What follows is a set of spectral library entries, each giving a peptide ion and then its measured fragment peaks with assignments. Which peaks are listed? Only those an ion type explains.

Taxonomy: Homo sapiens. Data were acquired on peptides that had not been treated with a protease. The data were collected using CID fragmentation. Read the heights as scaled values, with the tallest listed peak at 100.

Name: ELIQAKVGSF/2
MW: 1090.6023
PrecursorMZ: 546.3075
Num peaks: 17
243.133 21 b2
338.209 22 b3-H2O
356.217 12 b3
359.698 14 y7-H2O^2+
360.193 5 y7-NH3^2+
368.703 13 y7^2+
409.207 17 y4
416.732 6 y8-NH3^2+
425.245 60 y8^2+
484.277 9 b4
519.294 8 y5-H2O
537.306 100 y5
608.341 72 y6
736.399 65 y7
764.470 9 b7-H2O
849.483 24 y8
908.519 11 b9-H2O
Est. probability: 0.99

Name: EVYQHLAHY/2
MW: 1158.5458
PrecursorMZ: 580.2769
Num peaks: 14
292.127 3 int(YQ)
319.138 4 y2
390.177 5 y3
466.223 17 y7^2+
480.735 11 b8-H2O^2+
489.743 19 b8^2+
503.265 8 y4
571.274 100 precursor-H2O^2+
640.321 14 y5
657.290 3 b5
768.372 4 y6
823.405 5 b7-H2O
841.411 6 b7
931.433 7 y7
Est. probability: 0.99

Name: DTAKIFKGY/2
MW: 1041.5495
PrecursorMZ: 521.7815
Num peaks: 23
239.103 23 y2
270.109 15 b3-H2O
276.168 9 int(FK)
367.198 19 y3
378.226 15 y6^2+
393.726 8 b7-H2O^2+
413.745 30 y7^2+
416.211 12 b4
422.240 18 b8-H2O^2+
431.245 17 b8^2+
455.258 7 y8-H2O^2+
464.269 68 y8^2+
511.288 14 b5-H2O
512.774 100 precursor-H2O^2+
514.266 34 y4
529.298 13 b5
627.350 46 y5
658.352 8 b6-H2O
676.363 19 b6
755.440 22 y6
786.451 6 b7-H2O
804.461 22 b7
826.481 16 y7
Est. probability: 0.99